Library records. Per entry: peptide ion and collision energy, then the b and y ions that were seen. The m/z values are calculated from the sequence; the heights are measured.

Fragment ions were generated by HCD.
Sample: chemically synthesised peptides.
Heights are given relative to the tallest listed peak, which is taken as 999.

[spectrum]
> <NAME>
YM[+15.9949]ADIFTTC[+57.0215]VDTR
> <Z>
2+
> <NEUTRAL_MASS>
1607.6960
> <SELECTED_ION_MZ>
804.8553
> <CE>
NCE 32
n|mz|rel. int.|ion
1|175.119|100|y1
2|276.167|629|y2
3|311.106|460|b2
4|382.143|130|b3
5|391.194|50|y3
6|490.262|50|y4
7|497.170|300|b4
8|610.254|20|b5
9|650.293|100|y5
10|751.340|180|y6
11|852.388|490|y7
12|999.456|999|y8
13|1112.541|370|y9
14|1227.567|290|y10
15|1298.604|719|y11

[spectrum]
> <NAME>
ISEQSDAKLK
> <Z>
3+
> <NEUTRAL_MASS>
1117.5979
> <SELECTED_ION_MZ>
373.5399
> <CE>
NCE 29
n|mz|rel. int.|ion
1|147.113|450|y1
2|201.123|130|b2
3|230.168|160|y4^2+
4|260.197|280|y2
5|331.198|40|y6^2+
6|388.292|210|y3
7|395.227|110|y7^2+
8|459.329|410|y4
9|503.264|310|y9^2+
10|574.356|280|y5
11|661.388|999|y6
12|789.446|529|y7
13|859.416|30|b8

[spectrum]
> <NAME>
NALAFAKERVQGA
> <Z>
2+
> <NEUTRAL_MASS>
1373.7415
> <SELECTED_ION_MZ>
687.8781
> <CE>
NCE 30
n|mz|rel. int.|ion
1|147.076|10|y2
2|186.087|599|b2
3|275.135|70|y3
4|299.171|999|b3
5|370.208|519|b4
6|374.203|10|y4
7|394.225|20|y7^2+
8|429.743|40|y8^2+
9|501.280|60|b9^2+
10|503.277|230|y9^2+
11|517.277|100|b5
12|530.305|180|y5
13|538.796|420|y10^2+
14|550.814|50|b10^2+
15|588.314|60|b6
16|595.338|629|y11^2+
17|614.844|230|b11^2+
18|630.857|210|y12^2+
19|643.354|60|b12^2+
20|659.347|360|y6
21|787.442|490|y7
22|845.452|30|b8
23|858.479|729|y8
24|1001.553|50|b9
25|1005.548|899|y9
26|1076.585|919|y10
27|1100.621|80|b10
28|1189.669|150|y11

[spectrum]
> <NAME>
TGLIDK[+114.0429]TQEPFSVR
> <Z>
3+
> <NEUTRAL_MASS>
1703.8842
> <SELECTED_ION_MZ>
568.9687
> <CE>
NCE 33
n|mz|rel. int.|ion
1|159.076|120|b2
2|175.119|70|y1
3|272.160|220|b3
4|274.187|30|y2
5|303.174|180|y5^2+
6|361.219|120|y3
7|385.245|30|b4
8|500.271|20|b5
9|508.288|150|y4
10|603.317|50|y9^2+
11|605.341|999|y5
12|660.831|60|y10^2+
13|717.373|50|y11^2+
14|734.383|220|y6
15|742.409|30|b6
16|843.457|20|b7
17|862.442|130|y7
18|963.489|160|y8
19|971.516|10|b8
20|1205.627|10|y9
21|1320.654|20|y10

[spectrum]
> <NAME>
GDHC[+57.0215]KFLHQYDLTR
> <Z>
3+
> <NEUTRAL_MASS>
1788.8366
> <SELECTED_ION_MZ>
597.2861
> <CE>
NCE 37
n|mz|rel. int.|ion
1|173.056|48|b2
2|175.119|483|y1
3|276.167|161|y2
4|310.115|419|b3
5|389.251|822|y3
6|398.203|193|y6^2+
7|466.733|290|y7^2+
8|470.145|145|b4
9|498.229|177|b8^2+
10|504.278|387|y4
11|523.275|32|y8^2+
12|562.259|48|b9^2+
13|596.809|48|y9^2+
14|598.240|113|b5
15|660.857|97|y10^2+
16|667.341|951|y5
17|701.304|64|b11^2+
18|740.872|129|y11^2+
19|745.309|81|b6
20|795.400|999|y6
21|858.393|81|b7
22|932.458|467|y7
23|995.452|48|b8
24|1045.542|145|y8
25|1192.611|113|y9

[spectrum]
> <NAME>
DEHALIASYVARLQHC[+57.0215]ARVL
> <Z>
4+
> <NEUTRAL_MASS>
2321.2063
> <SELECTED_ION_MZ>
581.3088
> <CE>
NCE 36
n|mz|rel. int.|ion
1|132.102|100|y1
2|231.170|10|y2
3|245.077|30|b2
4|309.673|30|y5^2+
5|340.174|10|b6^2+
6|375.693|20|b7^2+
7|378.203|130|y6^2+
8|382.136|310|b3
9|387.271|20|y3
10|419.209|30|b8^2+
11|441.587|130|y11^3+
12|453.173|460|b4
13|458.309|140|y4
14|495.942|180|y12^3+
15|524.952|190|y13^3+
16|548.631|100|y14^3+
17|566.257|659|b5
18|568.965|20|b15^3+
19|576.825|120|y9^2+
20|586.326|50|y15^3+
21|612.343|809|y10^2+
22|618.339|280|y5
23|624.021|30|y16^3+
24|647.700|30|y17^3+
25|661.877|999|y11^2+
26|663.844|40|b12^2+
27|679.341|300|b6
28|693.386|60|y18^3+
29|720.386|20|b13^2+
30|743.409|490|y12^2+
31|750.378|150|b7
32|755.398|60|y6
33|784.415|40|b14^2+
34|786.925|699|y13^2+
35|822.444|440|y14^2+
36|837.410|80|b8
37|878.986|100|y15^2+
38|935.528|30|y16^2+
39|996.541|10|y8

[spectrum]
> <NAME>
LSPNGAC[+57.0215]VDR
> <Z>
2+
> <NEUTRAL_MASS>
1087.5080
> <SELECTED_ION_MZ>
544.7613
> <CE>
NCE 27
n|mz|rel. int.|ion
1|175.119|10|y1
2|201.123|50|b2
3|444.703|999|y8^2+
4|488.219|80|y9^2+
5|549.245|30|y4
6|620.282|10|y5
7|677.304|70|y6
8|791.346|50|y7
9|888.399|110|y8

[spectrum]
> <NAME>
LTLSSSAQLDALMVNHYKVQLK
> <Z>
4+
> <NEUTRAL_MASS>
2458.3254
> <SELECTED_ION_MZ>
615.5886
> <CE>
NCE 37
n|mz|rel. int.|ion
1|147.113|799|y1
2|215.139|919|b2
3|244.166|470|y4^2+
4|260.197|569|y2
5|388.255|280|y3
6|415.255|190|b4
7|487.324|290|y4
8|515.296|280|y8^2+
9|564.830|330|y9^2+
10|589.319|110|b6
11|630.350|999|y10^2+
12|660.356|140|b7
13|686.892|460|y11^2+
14|722.411|599|y12^2+
15|778.482|440|y6
16|779.924|769|y13^2+
17|788.415|160|b8
18|836.466|440|y14^2+
19|900.495|260|y15^2+
20|915.541|410|y7
21|1029.584|549|y8
22|1128.652|410|y9
23|1259.693|350|y10

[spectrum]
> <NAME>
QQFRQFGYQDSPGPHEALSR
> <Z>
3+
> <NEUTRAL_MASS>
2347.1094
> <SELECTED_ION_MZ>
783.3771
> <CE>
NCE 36
n|mz|rel. int.|ion
1|175.119|210|y1
2|257.124|100|b2
3|262.151|120|y2
4|356.690|360|y6^2+
5|375.235|110|y3
6|405.217|410|y7^2+
7|433.728|350|y8^2+
8|446.272|430|y4
9|446.725|30|b7^2+
10|482.254|859|y9^2+
11|525.770|300|y10^2+
12|528.257|40|b8^2+
13|560.294|110|b4
14|575.315|599|y5
15|583.283|100|y11^2+
16|688.353|50|b5
17|712.374|310|y6
18|809.426|460|y7
19|835.421|80|b6
20|866.448|679|y8
21|887.408|40|b15^2+
22|892.442|210|b7
23|951.930|20|b16^2+
24|963.501|999|y9
25|1046.503|40|y18^2+
26|1050.533|310|y10
27|1055.506|200|b8
28|1087.506|30|b19^2+
29|1165.560|210|y11
30|1183.564|60|b9
31|1298.591|519|b10
32|1385.623|120|b11
33|1539.698|40|b13